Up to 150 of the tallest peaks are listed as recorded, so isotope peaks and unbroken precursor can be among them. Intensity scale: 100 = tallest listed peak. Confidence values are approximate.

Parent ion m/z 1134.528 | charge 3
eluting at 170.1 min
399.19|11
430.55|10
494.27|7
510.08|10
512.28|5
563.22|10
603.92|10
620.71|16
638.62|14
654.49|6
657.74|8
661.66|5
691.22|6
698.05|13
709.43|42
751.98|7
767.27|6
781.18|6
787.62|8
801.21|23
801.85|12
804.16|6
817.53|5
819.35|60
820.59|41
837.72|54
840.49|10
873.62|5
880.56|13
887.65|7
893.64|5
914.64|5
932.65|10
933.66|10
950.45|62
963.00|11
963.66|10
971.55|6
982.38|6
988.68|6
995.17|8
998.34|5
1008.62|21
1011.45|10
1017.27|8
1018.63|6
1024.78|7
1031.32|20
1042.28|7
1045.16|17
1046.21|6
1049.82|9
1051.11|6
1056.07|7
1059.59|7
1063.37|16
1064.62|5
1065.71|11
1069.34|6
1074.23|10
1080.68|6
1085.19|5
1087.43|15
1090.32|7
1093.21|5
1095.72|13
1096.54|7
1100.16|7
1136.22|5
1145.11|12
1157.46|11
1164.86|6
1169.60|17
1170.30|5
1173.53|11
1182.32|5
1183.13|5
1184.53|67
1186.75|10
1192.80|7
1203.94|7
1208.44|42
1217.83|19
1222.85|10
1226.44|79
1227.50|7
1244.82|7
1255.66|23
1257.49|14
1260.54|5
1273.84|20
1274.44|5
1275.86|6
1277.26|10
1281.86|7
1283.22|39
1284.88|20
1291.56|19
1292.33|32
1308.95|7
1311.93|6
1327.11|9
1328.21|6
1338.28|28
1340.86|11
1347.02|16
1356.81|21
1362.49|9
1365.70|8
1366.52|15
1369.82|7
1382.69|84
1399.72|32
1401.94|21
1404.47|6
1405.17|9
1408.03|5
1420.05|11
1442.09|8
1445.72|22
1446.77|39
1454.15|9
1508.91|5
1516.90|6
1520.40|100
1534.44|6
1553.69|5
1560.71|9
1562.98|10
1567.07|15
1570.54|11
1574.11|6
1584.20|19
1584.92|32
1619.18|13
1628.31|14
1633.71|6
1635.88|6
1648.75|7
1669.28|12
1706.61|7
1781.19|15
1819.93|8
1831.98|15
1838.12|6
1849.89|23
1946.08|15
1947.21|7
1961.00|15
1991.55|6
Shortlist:
* SPLTIC[+57.0215]FPEYTGSNTYEDAAAYIQAQFESK | very strong, 99%
Formula: C152H221N35O52S | Calculated monoisotopic mass: 3400.5446 Da | Matched intensity: 47% | Backbone bonds with an ion: 19 of 29 | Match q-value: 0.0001 | Neutral mass: 3400.562 Da | Order taken from the database: S1-T4, P8-Y10, T11-G12, S13-Y16, D18-A19
Marked peaks: b4 = 399.19; b5-H2O = 494.27; y4 = 510.08; b5 = 512.28; y6-H2O = 691.22; y6 = 709.43; b7 = 819.35; y7 = 837.72; y8 = 950.45; y18²⁺ = 1018.63; b19²⁺ = 1074.23; b21²⁺ = 1145.11; y10 = 1184.53; b10 = 1208.44; b22²⁺ = 1226.44; y11 = 1255.66; b23²⁺ = 1283.22; b11-H2O = 1291.56; y23²⁺ = 1292.33; b24-H2O²⁺ = 1338.28; b24²⁺ = 1347.02; y24²⁺ = 1365.70; b12 = 1366.52; b25²⁺ = 1382.69; y25²⁺ = 1445.72; b26²⁺ = 1446.77; b27²⁺ = 1520.40; y14-NH3 = 1553.69; y14 = 1570.54; b28²⁺ = 1584.92; b29-H2O²⁺ = 1619.18; b29²⁺ = 1628.31; b16 = 1831.98; b17 = 1961.00

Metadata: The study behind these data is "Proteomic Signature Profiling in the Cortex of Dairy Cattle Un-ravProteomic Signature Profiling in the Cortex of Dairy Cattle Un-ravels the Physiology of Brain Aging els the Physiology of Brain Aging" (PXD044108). The sample was sourced from Bos taurus. Digestion was done with trypsin. Instrument = LTQ Orbitrap; fragmentation = CID. Fragments were measured at unit resolution, so match them within 0.5 m/z.